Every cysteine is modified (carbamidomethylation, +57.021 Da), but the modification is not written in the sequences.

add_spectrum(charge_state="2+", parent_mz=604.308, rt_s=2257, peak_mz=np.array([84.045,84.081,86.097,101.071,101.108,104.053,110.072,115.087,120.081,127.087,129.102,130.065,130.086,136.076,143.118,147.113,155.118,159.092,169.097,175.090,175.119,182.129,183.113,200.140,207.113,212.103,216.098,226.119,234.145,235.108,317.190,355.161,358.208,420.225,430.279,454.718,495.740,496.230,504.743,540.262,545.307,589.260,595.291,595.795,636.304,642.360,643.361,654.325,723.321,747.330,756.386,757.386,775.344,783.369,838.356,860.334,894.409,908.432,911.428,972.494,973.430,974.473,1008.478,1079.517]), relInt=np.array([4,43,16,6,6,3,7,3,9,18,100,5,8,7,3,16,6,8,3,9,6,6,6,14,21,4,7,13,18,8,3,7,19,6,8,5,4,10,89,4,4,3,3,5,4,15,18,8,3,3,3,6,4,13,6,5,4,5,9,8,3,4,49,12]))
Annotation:
147.113 y1
234.145 y2
420.225 y3
654.325 y5
783.369 y6
911.428 y7
1008.478 y8
504.743 y8^2
1079.517 y9
540.262 y9^2
200.140 b2
974.473 b8
129.102 y1-H2O
130.086 y1-NH3
894.409 y7-NH3
495.740 y8-H2O^2
496.230 y8-NH3^2
182.129 b2-H2O
183.113 b2-NH3
101.108 a1
595.795 parent-NH3^2
169.097 internal AP
207.113 internal SF-CO
226.119 internal PQ
235.108 internal SF
355.161 internal PQE
589.260 internal PQESF
775.344 internal PQESFW
84.045 imm(E-H2O)
84.081 imm(K-NH3)
101.071 imm(Q)
120.081 imm(F)
159.092 imm(W)
Likeliest peptide: KAPQESFWSK
Estimated confidence: very strong, 99%
Formula: C56H82N14O16
Calculated mass: 1206.6033 Da
Bond coverage: 8 of 9
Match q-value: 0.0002
From protein: Probable acid stress chaperone HdeA (hdeA, A0ABX6EJ50)
Position in protein: 82-91
Stretches of unproven order: S6-F7

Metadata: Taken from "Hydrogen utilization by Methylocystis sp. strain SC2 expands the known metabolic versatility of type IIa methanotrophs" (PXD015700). The biological source of the sample is Methylocystis hydrogenophila. Recorded for this sample: strain: SC2; material: cells. Cleaved with trypsin. The measurements were made on Q Exactive.